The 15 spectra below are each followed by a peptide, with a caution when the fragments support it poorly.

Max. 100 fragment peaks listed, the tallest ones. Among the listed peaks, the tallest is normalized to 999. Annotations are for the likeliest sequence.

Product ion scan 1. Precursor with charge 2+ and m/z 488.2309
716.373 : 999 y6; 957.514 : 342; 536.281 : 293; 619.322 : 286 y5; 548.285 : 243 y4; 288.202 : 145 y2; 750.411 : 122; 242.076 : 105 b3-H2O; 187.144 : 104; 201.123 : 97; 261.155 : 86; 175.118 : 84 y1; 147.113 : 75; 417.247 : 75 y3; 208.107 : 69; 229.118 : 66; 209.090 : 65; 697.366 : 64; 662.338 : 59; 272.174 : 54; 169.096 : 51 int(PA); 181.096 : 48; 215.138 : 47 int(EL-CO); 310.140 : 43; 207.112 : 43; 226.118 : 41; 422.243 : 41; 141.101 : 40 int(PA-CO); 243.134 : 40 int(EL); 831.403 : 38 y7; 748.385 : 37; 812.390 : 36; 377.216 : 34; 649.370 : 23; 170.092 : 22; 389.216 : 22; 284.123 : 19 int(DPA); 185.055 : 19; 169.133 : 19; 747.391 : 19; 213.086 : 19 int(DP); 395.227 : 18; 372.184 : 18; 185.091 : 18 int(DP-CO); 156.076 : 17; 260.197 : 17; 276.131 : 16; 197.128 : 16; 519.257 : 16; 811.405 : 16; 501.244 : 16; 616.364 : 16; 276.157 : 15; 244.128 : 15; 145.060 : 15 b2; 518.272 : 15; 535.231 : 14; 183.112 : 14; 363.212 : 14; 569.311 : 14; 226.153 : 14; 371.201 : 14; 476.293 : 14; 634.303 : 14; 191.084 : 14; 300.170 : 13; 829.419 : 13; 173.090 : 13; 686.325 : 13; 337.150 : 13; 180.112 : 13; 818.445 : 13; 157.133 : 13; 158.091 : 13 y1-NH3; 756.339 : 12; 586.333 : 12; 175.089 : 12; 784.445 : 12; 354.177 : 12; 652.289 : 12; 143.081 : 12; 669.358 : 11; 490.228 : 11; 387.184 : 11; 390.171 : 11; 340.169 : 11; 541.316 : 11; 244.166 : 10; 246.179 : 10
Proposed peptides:
* GSDPAMELR [very strong]
Formula: C39H66N12O15S; Calculated monoisotopic mass: 974.4491 Da; Protein: Paired amphipathic helix protein Sin3b (SIN3B, O75182); Residues: 827-835; Stretches of unproven order: G1-S2

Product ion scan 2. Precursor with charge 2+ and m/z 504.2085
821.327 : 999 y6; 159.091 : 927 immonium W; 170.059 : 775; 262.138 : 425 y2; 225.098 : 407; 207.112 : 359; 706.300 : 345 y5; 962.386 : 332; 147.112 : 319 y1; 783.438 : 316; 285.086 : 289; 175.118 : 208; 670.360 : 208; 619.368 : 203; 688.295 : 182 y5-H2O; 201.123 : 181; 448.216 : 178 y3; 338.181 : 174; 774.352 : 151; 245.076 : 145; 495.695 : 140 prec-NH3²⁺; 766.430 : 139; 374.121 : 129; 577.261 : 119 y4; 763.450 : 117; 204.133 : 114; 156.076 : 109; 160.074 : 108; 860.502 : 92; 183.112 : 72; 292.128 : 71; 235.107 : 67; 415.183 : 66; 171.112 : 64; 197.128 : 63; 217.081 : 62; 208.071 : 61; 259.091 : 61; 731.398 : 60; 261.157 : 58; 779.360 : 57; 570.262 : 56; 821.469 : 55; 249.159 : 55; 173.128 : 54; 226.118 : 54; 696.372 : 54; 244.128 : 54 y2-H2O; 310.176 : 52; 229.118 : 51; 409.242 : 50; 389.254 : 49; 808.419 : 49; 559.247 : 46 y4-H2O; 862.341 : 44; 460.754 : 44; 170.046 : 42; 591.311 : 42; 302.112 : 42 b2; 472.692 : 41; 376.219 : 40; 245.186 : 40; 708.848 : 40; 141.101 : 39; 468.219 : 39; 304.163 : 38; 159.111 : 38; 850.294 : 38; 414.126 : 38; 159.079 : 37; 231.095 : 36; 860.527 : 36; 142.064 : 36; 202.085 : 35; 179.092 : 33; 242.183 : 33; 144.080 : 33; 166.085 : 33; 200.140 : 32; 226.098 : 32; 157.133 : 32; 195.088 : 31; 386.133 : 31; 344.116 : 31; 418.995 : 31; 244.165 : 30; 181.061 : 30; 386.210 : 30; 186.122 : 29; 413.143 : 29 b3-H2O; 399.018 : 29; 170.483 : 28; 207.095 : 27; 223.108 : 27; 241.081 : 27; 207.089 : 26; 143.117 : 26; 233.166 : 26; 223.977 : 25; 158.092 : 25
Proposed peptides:
* WDEEWDK [very strong]
Formula: C46H58N10O16; Calculated monoisotopic mass: 1006.4032 Da; Protein: Clathrin interactor 1 (CLINT1, Q14677); Residues: 184-190; Stretches of unproven order: none

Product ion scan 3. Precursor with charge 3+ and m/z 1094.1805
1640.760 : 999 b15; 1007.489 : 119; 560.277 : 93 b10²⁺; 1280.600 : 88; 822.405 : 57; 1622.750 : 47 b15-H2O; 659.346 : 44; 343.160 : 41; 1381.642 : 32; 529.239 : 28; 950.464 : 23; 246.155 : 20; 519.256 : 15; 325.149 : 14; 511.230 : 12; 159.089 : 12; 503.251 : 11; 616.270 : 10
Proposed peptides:
* YKIQAIDATDSCIMSIGFDHMEGLEHVEK [weak]

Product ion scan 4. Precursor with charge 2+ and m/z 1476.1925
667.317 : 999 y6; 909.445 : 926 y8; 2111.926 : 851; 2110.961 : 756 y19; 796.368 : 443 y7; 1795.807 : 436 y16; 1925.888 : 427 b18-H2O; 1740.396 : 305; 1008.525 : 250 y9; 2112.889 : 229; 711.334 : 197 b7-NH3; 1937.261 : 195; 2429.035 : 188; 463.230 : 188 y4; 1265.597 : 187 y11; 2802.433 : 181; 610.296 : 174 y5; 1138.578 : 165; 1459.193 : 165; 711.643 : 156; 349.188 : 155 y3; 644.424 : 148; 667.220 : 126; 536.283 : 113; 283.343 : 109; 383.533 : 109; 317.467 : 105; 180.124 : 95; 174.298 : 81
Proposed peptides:
* LDLNGNTLGEEGCEQLQEVLEGFNMAK [strong]
Formula: C124H199N33O46S2; Calculated monoisotopic mass: 2950.3688 Da; Protein: Ran GTPase-activating protein 1 (RANGAP1, P46060); Residues: 326-352; Stretches of unproven order: L1-L8, G9-E11, G12-L16, Q17-E18, M25-K27

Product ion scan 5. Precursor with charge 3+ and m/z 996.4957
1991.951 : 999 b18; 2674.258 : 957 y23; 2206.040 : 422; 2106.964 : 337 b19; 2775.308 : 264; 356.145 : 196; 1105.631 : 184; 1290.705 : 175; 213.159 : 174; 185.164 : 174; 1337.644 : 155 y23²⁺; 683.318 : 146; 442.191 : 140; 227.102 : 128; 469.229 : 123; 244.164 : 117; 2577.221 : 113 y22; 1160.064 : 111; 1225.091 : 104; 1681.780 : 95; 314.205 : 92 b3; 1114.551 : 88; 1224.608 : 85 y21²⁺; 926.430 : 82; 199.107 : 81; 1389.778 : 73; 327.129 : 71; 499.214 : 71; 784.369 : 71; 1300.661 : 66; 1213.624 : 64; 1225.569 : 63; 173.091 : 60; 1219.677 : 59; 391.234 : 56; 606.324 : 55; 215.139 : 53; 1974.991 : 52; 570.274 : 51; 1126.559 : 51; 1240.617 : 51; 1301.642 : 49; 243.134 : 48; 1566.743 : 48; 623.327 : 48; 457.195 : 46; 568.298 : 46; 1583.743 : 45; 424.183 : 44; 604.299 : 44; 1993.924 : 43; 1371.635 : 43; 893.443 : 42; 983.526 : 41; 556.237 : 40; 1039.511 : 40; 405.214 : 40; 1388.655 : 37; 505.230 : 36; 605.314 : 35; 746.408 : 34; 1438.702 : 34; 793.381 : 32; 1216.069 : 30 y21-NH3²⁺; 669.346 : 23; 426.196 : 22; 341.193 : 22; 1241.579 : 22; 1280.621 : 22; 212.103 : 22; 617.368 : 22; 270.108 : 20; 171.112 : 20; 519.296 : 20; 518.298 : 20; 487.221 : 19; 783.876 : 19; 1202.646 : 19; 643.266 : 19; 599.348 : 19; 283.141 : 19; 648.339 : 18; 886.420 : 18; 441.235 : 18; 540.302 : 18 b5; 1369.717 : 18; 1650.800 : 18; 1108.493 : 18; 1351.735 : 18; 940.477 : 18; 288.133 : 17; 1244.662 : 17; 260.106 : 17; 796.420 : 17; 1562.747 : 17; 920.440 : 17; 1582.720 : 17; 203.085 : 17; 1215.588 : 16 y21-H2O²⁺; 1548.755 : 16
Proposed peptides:
* LISPELANM(+15.99)IQIDSSEFSDHRAQIEK [weak]

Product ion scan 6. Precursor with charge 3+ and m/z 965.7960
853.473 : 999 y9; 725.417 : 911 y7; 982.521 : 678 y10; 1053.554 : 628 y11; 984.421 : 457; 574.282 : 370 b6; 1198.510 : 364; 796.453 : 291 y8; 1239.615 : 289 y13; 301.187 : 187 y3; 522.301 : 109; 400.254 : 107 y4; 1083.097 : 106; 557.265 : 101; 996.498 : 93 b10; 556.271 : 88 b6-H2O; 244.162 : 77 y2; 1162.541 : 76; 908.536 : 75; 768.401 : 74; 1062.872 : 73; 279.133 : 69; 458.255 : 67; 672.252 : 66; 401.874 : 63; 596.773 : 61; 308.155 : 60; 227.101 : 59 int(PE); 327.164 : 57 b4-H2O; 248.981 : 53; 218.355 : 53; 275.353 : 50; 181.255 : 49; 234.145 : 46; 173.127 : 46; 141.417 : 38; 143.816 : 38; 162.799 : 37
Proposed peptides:
* TGSVQTPPDLESSEEVDAAEGAPEVVGPK [strong]
Formula: C122H195N31O50; Calculated monoisotopic mass: 2894.3669 Da; Protein: Protein ITPRID2 (ITPRID2, P28290); Residues: 1163-1191; Stretches of unproven order: T1-T6, P7-L10, E11-V16, D17-A18, P23-V25, P28-K29

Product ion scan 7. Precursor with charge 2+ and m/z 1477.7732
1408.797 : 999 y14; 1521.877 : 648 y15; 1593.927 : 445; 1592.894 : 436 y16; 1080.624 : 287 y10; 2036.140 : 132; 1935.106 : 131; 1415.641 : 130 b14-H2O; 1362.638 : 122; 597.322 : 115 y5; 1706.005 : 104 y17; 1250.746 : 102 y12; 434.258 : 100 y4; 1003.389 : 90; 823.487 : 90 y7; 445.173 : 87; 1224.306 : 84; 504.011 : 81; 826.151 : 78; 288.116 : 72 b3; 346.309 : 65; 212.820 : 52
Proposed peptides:
* SEAVGM(+15.99)SNQTDLLALGTAVGSILLYSTVK [strong]
Formula: C128H216N32O45S; Calculated monoisotopic mass: 2953.5318 Da; Protein: WD repeat-containing protein 43 (WDR43, Q15061); Residues: 85-113; Stretches of unproven order: S1-A3, V4-L12, G16-T17, A18-V19, G20-I22, S26-K29

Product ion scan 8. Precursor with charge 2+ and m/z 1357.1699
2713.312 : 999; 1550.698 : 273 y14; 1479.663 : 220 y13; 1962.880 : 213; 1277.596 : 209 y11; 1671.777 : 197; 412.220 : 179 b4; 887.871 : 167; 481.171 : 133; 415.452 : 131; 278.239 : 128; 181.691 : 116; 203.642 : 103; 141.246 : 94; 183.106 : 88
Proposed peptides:
* IPSNPLEADILAMAEMIAEAEELDK [weak]

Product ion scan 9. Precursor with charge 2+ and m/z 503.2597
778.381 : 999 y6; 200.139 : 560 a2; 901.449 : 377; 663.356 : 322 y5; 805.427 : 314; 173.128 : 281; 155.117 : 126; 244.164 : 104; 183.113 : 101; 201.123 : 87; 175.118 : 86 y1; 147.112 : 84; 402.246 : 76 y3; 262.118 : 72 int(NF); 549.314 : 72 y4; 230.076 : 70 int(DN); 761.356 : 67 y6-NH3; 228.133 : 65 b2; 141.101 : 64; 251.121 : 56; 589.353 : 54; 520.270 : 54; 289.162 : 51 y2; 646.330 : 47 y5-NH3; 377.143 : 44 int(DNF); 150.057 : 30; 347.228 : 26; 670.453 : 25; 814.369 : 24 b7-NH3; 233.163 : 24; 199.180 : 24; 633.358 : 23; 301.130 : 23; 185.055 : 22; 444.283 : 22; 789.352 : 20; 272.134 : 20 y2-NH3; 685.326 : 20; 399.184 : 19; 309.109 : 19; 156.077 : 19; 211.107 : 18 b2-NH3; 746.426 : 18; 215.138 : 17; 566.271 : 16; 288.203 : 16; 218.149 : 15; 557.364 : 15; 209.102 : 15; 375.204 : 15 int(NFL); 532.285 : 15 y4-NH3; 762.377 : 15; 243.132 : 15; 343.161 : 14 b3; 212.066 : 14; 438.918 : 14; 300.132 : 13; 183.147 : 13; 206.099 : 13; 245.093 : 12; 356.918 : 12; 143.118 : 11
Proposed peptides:
* NIDNFLNR [very strong]
Formula: C43H68N14O14; Calculated monoisotopic mass: 1004.5039 Da; Protein: Rho-associated protein kinase 2 (ROCK2, O75116); Residues: 67-74; Stretches of unproven order: N1-I2

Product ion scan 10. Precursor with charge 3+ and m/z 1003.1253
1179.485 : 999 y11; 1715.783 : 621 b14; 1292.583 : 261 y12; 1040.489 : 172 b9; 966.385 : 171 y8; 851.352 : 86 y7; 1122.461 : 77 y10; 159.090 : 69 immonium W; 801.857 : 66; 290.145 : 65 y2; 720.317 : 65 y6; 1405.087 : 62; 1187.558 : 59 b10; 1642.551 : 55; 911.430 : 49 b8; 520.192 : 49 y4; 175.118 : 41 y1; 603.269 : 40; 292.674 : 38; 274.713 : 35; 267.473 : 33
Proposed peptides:
* LPESENLQEFWDNLIGGVDMVTDDDR [strong]
Formula: C129H195N33O48S; Calculated monoisotopic mass: 3006.3553 Da; Protein: Fatty acid synthase (FASN, P49327); Residues: 13-38; Stretches of unproven order: L1-Q8, W11-L14, G17-V18, V21-T22

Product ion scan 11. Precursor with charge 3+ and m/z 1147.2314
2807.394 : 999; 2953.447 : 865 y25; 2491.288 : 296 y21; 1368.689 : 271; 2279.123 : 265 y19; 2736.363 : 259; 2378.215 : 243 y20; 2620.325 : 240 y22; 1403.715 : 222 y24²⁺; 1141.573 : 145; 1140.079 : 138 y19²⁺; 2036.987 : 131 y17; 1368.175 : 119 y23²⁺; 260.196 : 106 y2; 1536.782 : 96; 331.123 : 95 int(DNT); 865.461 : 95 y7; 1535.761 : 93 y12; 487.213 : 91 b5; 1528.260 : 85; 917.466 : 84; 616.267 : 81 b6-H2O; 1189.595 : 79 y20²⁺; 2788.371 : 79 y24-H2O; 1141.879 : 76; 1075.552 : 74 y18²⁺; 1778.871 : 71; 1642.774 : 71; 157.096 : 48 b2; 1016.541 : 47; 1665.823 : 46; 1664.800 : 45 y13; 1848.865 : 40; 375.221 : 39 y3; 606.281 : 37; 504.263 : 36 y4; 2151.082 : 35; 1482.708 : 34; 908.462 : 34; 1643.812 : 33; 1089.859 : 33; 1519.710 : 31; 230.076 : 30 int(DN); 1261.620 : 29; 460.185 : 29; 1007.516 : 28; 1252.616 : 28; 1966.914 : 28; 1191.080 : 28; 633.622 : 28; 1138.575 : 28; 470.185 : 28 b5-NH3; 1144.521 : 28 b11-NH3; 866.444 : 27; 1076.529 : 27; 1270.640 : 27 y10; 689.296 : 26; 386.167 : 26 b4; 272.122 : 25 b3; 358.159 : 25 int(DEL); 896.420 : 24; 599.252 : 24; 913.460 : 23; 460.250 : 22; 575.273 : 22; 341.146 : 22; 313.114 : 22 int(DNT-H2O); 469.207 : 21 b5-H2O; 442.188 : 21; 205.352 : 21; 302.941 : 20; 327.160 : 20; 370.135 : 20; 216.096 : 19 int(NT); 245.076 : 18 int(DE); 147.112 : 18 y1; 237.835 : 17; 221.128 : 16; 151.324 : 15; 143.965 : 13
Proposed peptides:
* GVDNTFADELVELSTALEHQEYITFLEDLK [very strong]
Formula: C154H235N35O54; Calculated monoisotopic mass: 3438.6719 Da; Protein: Complement component 1 Q subcomponent-binding protein, mitochondrial (C1QBP, Q07021); Residues: 247-276; Stretches of unproven order: G1-V2, S14-L17, H19-Q20, E21-I23, T24-L26

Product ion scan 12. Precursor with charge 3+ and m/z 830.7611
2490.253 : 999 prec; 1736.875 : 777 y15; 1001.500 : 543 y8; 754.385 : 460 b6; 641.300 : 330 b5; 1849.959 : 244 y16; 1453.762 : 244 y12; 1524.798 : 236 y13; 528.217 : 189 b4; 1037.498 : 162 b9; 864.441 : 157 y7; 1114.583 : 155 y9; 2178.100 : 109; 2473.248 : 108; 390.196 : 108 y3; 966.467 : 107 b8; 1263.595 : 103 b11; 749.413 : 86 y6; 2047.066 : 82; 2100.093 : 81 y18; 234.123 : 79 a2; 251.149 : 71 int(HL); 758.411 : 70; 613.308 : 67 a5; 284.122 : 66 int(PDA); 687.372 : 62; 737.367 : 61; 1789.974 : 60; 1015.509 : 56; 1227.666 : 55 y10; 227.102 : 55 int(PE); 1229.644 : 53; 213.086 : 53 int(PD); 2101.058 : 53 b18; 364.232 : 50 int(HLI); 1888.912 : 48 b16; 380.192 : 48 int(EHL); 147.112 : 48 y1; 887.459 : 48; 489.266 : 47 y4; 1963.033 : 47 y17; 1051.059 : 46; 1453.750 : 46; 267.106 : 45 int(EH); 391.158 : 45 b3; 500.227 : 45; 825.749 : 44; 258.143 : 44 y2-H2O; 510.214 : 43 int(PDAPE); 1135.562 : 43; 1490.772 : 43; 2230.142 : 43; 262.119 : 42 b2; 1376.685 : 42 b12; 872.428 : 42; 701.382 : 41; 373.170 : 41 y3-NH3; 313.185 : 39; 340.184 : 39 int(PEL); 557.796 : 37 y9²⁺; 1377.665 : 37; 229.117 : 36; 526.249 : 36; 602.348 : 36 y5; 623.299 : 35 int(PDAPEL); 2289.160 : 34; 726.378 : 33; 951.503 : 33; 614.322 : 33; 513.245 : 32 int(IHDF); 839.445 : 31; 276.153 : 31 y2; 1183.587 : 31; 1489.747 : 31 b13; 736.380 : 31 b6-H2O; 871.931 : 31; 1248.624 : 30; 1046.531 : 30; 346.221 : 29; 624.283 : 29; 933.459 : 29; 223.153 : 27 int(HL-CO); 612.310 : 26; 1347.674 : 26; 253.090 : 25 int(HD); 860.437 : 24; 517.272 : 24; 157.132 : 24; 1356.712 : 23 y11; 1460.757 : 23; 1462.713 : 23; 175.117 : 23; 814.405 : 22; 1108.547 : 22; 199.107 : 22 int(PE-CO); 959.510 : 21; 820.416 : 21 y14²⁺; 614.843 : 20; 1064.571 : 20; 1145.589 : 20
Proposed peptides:
* NFEHLIPDAPELIHDFLVNEK [very strong]
Formula: C115H172N28O34; Calculated monoisotopic mass: 2489.2591 Da; Protein: Coatomer subunit beta (COPB1, P53618); Residues: 165-185; Stretches of unproven order: N1-F2

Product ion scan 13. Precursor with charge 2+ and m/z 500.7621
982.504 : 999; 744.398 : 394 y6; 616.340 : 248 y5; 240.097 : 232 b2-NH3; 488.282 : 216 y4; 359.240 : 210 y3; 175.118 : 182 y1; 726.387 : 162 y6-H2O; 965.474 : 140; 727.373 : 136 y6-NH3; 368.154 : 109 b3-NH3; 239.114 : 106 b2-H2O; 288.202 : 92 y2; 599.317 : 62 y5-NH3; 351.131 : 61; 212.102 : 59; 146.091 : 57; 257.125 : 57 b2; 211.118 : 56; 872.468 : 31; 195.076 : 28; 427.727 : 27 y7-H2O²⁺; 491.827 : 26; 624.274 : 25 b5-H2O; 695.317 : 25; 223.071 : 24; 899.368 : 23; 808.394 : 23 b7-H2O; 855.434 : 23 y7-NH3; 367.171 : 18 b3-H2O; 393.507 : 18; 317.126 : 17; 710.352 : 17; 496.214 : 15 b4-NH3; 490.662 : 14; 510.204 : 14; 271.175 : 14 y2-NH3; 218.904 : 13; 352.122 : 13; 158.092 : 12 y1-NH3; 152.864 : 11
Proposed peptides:
* QQQQEALR [very strong]
Formula: C40H69N15O15; Calculated monoisotopic mass: 999.5098 Da; Protein: GRB10-interacting GYF protein 2 (GIGYF2, Q6Y7W6); Residues: 900-907; Stretches of unproven order: none

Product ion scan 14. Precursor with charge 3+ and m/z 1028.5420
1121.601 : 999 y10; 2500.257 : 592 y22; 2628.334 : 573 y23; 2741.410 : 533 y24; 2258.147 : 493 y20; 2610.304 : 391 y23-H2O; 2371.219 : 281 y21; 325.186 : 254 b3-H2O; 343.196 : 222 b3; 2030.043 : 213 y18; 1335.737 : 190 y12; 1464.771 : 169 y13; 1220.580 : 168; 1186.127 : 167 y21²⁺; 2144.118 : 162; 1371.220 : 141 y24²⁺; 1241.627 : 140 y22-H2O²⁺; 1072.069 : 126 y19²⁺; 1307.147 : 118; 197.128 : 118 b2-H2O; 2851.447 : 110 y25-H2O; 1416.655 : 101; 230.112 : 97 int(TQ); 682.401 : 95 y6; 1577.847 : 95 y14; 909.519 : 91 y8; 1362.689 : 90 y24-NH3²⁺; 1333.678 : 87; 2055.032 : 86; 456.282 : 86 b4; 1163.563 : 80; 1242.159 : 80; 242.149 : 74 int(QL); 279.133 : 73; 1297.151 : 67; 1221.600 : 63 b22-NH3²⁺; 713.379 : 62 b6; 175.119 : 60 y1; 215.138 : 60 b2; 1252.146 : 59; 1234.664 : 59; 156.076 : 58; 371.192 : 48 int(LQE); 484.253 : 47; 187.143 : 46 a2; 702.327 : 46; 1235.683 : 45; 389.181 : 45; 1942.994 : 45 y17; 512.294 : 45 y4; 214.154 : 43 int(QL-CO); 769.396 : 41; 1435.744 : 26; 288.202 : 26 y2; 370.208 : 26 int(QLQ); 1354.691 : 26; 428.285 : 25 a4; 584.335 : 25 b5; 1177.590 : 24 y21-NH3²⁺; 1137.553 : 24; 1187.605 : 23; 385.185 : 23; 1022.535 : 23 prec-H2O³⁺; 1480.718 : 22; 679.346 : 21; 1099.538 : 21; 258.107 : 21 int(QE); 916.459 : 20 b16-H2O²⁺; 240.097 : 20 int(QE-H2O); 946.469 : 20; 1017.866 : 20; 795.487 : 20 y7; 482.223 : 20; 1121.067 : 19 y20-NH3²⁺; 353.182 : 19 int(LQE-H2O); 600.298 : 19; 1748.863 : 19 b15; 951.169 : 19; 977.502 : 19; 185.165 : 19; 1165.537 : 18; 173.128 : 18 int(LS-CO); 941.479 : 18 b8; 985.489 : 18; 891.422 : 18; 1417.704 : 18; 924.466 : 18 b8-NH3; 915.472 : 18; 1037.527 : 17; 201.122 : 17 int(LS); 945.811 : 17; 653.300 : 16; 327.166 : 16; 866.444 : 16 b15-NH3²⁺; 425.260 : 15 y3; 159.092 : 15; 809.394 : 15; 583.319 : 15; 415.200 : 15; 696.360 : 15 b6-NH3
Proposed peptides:
* LTQLQELDLSNNHLETLPDNLGLSHLR [very strong]
Formula: C133H219N39O45; Calculated monoisotopic mass: 3082.6047 Da; Protein: Leucine-rich repeat and WD repeat-containing protein 1 (LRWD1, Q9UFC0); Residues: 46-72; Stretches of unproven order: L1-T2, N11-H13, T16-L17, P18-D19, G22-L23

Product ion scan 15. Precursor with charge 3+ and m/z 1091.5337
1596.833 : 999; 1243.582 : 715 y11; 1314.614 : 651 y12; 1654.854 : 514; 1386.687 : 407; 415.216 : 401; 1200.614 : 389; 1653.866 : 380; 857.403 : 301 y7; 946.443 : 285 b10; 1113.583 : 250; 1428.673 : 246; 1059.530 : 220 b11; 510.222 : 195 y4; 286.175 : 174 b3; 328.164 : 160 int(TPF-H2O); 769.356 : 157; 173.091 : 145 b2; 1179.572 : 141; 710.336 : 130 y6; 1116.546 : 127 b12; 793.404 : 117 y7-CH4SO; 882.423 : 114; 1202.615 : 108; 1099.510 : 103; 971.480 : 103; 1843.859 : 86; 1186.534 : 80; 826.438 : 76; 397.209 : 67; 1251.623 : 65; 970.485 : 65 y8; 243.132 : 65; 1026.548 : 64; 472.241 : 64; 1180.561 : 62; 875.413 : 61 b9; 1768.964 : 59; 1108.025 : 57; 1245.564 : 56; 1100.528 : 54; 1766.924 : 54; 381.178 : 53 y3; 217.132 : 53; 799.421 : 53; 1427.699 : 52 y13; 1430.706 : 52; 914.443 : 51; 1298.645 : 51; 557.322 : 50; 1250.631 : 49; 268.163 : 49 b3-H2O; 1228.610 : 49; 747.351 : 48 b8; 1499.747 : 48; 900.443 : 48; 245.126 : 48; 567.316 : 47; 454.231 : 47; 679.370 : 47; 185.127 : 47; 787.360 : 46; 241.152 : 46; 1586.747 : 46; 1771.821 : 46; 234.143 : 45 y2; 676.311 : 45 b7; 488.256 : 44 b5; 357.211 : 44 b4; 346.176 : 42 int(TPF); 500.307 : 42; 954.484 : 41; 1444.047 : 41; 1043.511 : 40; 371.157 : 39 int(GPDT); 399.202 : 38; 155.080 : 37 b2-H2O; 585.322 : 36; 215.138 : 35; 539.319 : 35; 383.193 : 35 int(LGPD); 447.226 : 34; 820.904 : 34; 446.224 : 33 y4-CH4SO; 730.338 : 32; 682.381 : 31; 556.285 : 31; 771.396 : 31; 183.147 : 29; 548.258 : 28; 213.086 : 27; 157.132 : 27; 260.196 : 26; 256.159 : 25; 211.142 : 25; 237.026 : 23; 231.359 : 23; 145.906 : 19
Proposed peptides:
* TAIAMGMAQALGPDTPFTAIAGSEIFSLEM(+15.99)SK [very strong]
Formula: C143H230N34O47S3; Calculated monoisotopic mass: 3271.5815 Da; Protein: RuvB-like 2 (RUVBL2, Q9Y230); Residues: 84-115; Stretches of unproven order: T1-A2, G6-M7, P13-A19, G22-E24, S27-L28, S31-K32

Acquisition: Species of origin: Homo sapiens. Digested with trypsin. The experiment used Q Exactive as its mass spectrometer. Peaks come from MaxQuant's processed lists, in which most multiply charged fragments are given as 1+.